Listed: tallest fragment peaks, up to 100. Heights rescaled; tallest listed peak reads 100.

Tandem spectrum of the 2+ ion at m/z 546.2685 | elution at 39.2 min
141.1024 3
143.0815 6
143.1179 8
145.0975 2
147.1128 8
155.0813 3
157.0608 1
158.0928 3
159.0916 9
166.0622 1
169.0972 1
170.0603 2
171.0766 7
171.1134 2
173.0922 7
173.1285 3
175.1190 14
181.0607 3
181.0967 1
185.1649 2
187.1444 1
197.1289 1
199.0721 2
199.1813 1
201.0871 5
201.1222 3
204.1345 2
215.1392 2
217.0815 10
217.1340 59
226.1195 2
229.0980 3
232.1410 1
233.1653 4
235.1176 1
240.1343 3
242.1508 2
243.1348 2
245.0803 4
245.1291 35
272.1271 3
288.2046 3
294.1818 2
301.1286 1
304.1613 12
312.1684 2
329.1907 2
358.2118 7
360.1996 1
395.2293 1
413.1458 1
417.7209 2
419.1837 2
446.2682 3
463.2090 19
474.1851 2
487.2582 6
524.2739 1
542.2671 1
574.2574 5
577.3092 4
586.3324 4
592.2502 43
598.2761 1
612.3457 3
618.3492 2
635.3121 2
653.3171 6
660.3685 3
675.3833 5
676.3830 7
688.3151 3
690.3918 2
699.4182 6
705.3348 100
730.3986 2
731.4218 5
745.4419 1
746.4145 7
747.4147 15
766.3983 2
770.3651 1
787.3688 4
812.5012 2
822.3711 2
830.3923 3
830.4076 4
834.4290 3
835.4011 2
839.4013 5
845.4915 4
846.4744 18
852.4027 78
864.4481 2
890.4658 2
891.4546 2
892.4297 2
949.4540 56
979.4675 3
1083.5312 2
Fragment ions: 175.1190 y1 +R | 232.1410 y2 +G | 360.1996 y3 +Q | 463.2090 y4 +C | 592.2502 y5 +E | 705.3348 y6 +L | 852.4027 y7 +F | 949.4540 y8 +P | 143.0815 b2 +AA | 240.1343 b3 +P | 158.0928 y1-NH3 | 688.3151 y6-NH3 | 141.1024 internal-AP-CO | 169.0972 internal-AP | 215.1392 internal-LE-CO | 217.1340 internal-PF-CO | 243.1348 internal-LE | 245.1291 internal-PF | 358.2118 internal-PFL | 487.2582 internal-PFLE
Best hit: AAPFLECQGR
Chance of being right: 99%
Runners-up: nothing close
Formula: C47H74N14O14S
Calculated mass: 1090.5230 Da
Precursor mass error: -0.5 ppm
From protein: Collagen alpha-4(IV) chain (COL4A4, P53420)
Protein positions: 1628-1637
Taxon: Homo sapiens

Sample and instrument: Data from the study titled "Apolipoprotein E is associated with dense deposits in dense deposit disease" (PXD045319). The sample was sourced from Homo sapiens. Recorded for this sample: material: laser-microdissected glomeruli (FFPE kidney biopsy); clinical group: dense deposit disease. Digestion protease: trypsin.